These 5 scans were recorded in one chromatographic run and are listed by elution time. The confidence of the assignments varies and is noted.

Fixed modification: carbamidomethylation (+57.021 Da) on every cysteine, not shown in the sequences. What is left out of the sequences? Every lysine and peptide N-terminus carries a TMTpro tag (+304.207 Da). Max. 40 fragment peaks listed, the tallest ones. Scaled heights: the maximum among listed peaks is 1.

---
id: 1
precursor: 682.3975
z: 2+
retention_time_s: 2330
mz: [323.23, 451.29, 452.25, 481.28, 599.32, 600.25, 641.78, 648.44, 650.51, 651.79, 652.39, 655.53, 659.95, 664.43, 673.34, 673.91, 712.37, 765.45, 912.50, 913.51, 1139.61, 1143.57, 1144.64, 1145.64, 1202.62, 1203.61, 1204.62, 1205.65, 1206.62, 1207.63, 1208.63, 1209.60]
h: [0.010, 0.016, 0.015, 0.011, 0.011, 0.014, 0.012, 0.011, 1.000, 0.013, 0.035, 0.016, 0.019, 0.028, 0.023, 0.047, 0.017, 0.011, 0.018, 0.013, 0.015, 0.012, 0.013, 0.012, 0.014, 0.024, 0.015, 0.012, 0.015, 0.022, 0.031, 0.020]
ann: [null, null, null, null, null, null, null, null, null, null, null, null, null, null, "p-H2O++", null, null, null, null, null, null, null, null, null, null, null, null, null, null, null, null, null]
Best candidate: M(+15.99)FSGGLK
ID confidence: 15%
Competing matches: LM(+15.99)AYGGK (prob. 10%)

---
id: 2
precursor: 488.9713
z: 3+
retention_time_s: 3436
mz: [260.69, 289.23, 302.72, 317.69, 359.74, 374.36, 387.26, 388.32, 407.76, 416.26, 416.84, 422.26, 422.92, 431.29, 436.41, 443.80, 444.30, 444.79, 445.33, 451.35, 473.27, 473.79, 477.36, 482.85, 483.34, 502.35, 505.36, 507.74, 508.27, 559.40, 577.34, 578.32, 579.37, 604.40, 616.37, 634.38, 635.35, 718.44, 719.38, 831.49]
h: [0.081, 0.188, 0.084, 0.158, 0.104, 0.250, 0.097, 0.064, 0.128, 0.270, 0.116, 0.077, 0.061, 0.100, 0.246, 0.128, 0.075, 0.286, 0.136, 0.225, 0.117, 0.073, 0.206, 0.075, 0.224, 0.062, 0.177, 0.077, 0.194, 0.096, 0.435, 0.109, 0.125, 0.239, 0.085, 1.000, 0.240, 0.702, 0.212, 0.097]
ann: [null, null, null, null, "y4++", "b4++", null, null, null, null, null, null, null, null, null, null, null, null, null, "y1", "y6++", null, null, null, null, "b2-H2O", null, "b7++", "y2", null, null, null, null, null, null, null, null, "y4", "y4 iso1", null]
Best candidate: TNVQLPGK
ID confidence: 75%

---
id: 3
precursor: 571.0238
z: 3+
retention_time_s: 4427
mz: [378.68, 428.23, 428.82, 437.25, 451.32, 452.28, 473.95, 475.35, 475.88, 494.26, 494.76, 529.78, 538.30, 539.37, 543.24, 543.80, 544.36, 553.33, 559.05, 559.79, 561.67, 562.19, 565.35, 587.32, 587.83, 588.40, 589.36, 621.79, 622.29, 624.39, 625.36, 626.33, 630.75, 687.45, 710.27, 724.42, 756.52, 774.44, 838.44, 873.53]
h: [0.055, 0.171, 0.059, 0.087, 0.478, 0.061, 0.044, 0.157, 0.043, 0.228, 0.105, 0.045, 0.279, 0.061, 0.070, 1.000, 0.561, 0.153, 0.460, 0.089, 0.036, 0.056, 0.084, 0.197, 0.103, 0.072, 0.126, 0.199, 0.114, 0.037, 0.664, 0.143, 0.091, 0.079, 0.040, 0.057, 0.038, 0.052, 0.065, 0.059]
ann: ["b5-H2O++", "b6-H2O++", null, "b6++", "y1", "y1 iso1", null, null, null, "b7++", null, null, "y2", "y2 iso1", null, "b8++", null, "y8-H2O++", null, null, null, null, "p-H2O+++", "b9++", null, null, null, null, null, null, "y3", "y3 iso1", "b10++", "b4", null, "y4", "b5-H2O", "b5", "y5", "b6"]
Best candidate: ALVVSVNVSSK
ID confidence: 99%
Elemental formula: C64[13C]14H137N15[15N]4O22
Bonds covered: 7 of 10
Protein match: Nesprin-2 (SYNE2, Q8WXH0)

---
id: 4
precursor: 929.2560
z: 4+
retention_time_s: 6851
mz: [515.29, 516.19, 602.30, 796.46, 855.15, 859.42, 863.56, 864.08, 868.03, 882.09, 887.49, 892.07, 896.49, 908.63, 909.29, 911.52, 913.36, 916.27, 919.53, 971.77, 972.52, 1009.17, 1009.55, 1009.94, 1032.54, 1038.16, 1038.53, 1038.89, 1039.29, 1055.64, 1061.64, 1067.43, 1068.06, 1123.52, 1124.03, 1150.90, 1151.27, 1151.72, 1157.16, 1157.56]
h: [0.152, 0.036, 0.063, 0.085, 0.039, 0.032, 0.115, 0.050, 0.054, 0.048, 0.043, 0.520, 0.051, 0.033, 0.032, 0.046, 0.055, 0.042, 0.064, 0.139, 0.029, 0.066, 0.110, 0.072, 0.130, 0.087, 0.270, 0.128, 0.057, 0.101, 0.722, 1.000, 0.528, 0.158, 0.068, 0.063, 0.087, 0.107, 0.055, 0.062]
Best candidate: no peptide assigned

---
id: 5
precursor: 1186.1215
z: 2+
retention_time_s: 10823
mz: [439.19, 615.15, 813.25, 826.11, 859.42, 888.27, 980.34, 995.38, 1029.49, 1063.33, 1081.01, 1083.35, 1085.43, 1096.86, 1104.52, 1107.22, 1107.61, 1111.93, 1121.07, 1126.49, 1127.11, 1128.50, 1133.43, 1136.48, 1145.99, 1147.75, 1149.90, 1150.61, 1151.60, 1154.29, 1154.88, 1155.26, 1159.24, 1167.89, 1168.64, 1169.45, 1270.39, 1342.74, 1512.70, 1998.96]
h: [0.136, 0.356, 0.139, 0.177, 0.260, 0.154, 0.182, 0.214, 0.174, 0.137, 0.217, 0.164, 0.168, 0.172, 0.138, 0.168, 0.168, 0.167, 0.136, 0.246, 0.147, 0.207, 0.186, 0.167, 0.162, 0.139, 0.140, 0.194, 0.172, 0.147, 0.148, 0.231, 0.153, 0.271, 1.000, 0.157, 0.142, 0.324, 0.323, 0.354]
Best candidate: no reliable match

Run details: Biological source: Homo sapiens. Chemical proteomic (activity-based protein profiling) study of bicyclopyrrolidine acrylamide stereoprobes to find proteins they engage stereoselectively in human cancer cells, leading to a TRMT112 ligand that acts only in the METTL5 complex. These runs are fractions of one TMT multiplex from protein-directed ABPP in Ramos cells pretreated with non-alkyne competitors or DMSO and then with stereomatched alkyne probes. Sample details: strain: Ramos; material: cells; extract: streptavidin enrichment of probe-labelled proteins (protein-directed ABPP); method: TMT multiplex, MS3, Orbitrap; multiplexed conditions: DMSO or competitors FWG-1A, FWG-1B, FWG-2A, FWG-2B (50 µM, 3 h) followed by alkyne probes FWG-3A, FWG-3B, FWG-4A, FWG-4B (10 µM, 1 h); fraction: 10. Protease: trypsin. The data were collected using CID fragmentation. Fragment m/z values are accurate only to about 0.5.